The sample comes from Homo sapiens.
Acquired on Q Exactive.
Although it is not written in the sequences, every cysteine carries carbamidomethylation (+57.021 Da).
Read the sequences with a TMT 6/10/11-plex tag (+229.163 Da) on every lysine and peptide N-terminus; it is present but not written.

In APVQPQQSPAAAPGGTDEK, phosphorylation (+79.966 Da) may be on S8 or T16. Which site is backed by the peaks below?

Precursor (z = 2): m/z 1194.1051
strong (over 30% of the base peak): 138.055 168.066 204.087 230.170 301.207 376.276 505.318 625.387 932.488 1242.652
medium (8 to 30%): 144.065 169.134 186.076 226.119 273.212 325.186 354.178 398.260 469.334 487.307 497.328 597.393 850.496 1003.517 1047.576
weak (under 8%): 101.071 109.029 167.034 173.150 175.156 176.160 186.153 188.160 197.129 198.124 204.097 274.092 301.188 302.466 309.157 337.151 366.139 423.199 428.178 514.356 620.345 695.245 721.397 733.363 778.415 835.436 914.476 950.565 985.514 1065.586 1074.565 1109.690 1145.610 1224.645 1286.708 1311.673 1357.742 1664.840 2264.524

Site: S8. Peptide: APVQPQQS(+79.97)PAAAPGGTDEK. A modification at S8 accounts for y5 at 778.415, y7 at 932.488 and y8 at 1003.517, whereas one at T16 does not.

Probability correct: 99%
Peaks accounted for: Imm-Q at 101.071; internal PV-CO at 169.134; internal PV at 197.129; internal QP-CO at 198.124; internal QP at 226.119; cleaved tag at 230.170; a1 at 273.212; b1 at 301.207; internal PVQ at 325.186; internal QPQ at 354.178; y1 at 376.276; b2 at 398.260; internal PGGTD at 428.178; a3 at 469.334; y2-H2O at 487.307; b3 at 497.328; y2 at 505.318; a4 at 597.393; y3 at 620.345; b4 at 625.387; y4 at 721.397; y5 at 778.415; y6 at 835.436; b6 at 850.496; y7-H2O at 914.476; y7 at 932.488; y8-H2O at 985.514; y8 at 1003.517; b8-H3PO4 at 1047.576; y9 at 1074.565; y10 at 1145.610; b11-H3PO4 at 1286.708; y12-H3PO4 at 1311.673; b12-H3PO4 at 1357.742; y15-H3PO4 at 1664.840